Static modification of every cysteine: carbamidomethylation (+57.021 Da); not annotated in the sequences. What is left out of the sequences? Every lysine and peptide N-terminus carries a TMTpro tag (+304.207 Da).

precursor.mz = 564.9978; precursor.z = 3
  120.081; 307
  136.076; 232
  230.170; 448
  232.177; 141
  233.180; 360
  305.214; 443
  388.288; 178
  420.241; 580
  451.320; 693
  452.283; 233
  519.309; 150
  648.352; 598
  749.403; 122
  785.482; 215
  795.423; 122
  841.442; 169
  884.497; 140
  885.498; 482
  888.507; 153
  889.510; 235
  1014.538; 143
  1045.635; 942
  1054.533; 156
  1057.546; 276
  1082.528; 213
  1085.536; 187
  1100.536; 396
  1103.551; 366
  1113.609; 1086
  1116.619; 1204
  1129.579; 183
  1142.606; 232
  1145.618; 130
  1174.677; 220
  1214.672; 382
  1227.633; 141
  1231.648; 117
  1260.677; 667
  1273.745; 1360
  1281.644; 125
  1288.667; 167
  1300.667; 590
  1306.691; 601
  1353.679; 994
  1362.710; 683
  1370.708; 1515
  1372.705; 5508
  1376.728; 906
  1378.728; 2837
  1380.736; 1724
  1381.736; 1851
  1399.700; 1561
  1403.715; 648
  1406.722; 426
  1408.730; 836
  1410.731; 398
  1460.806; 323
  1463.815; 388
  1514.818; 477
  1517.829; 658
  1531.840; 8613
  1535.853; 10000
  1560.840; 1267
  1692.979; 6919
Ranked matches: unidentified
Neutral mass: 1691.972 Da

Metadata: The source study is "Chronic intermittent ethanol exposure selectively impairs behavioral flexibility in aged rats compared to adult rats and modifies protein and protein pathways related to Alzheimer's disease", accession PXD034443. The sample comes from Rattus norvegicus. The protease here was trypsin. These spectra were measured on Q Exactive HF.